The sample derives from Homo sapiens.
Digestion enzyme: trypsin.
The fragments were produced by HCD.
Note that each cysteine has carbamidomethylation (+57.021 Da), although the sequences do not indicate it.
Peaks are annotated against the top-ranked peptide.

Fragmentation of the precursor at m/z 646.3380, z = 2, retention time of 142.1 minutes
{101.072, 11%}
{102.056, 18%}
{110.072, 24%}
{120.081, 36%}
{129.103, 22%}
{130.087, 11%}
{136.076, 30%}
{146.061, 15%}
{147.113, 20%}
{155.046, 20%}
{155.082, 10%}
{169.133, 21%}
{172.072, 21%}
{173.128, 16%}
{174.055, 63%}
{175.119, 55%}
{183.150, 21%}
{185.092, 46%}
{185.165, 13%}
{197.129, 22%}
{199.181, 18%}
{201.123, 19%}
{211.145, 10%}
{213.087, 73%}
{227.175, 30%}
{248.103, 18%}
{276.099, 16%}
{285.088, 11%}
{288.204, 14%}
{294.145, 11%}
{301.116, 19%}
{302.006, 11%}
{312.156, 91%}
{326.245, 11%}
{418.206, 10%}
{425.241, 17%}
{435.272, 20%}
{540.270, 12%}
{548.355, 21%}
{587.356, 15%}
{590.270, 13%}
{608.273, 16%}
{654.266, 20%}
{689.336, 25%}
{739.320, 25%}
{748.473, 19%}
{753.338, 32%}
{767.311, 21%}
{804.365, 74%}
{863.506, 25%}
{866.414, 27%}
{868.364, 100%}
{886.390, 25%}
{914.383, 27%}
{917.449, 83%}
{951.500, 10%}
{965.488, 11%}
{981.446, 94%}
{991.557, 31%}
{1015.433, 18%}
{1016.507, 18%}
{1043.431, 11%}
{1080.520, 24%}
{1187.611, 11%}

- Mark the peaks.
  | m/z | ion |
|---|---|
| 101.072 | immonium Q |
| 102.056 | immonium E |
| 120.081 | immonium F |
| 155.046 | b2-NH3 |
| 172.072 | b2 |
| 175.119 | y1 |
| 288.204 | y2 |
| 301.116 | b3 |
| 435.272 | y3 |
| 548.355 | y4 |
| 748.473 | y6 |
| 863.506 | y7 |
| 991.557 | y8 |

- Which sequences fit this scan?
  NGEQDSILFIR
Confidence in the match: almost certain, 99%
Next best: none in contention

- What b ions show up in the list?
  b2 and b3.

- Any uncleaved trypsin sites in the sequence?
  It has none.

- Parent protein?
  Myosin-binding protein H-like (MYBPHL, A2RUH7), residues 103 to 113.